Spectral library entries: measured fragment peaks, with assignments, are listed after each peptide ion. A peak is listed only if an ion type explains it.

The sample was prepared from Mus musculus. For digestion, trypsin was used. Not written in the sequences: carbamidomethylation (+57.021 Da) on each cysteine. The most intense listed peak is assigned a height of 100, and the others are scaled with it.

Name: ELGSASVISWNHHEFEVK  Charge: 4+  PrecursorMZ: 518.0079
    102.055 37 [a1]
    110.071 43 [imm H]
    120.081 58 [imm F]
    129.102 78 [y1-18]
    130.086 50 [y1-17]
    147.113 100 [y1]
    159.091 24 [imm W]
    215.139 56 [a2]
    225.123 38 [b2-18]
    246.181 46 [y2]
    369.175 20 [b4-18]
    501.241 19 [internal-ISWN]
    522.289 17 [y4]
    656.806 93 [y10^2]
    713.351 63 [y11^2]
    788.384 26 [y6]
    806.391 26 [y13^2]
    925.450 19 [y7]
    1039.489 21 [y8]
How sure: 99%

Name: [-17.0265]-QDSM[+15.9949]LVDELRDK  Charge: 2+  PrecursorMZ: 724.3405
    101.071 36 [imm Q]
    102.055 28 [imm E]
    129.102 88 [y1-18]
    130.086 36 [y1-17]
    147.113 65 [y1]
    199.071 20 [a2]
    397.134 15 [b4-64]
    443.124 36 [b4-18]
    461.133 77 [b4]
    531.329 20 [y4]
    546.219 18 [a5]
    574.215 21 [b5]
    660.370 34 [y5]
    692.339 92 [parent-64^2]
    775.394 100 [y6]
    874.463 58 [y7]
    987.535 46 [y8]
How sure: 99%

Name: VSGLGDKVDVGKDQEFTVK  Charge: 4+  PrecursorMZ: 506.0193
    120.081 32 [imm F]
    129.102 100 [y1-18]
    130.086 32 [y1-17]
    147.113 49 [y1]
    159.113 31 [a2]
    187.108 27 [b2]
    226.119 15 [b3-18]
    244.130 8 [b3]
    246.182 15 [y2]
    347.228 8 [y3]
    400.218 8 [internal-GDKV]
    494.298 10 [y4]
    498.272 10 [y13^3]
    526.272 18 [y9^2]
    575.810 28 [y10^2]
    639.346 8 [b7-18]
    641.333 20 [y18^3]
    641.668 34 [y18^3 iso1]
    682.860 8 [y12^2]
    751.399 9 [y6]
    832.929 22 [y15^2]
    1051.548 12 [y9]
How sure: 99%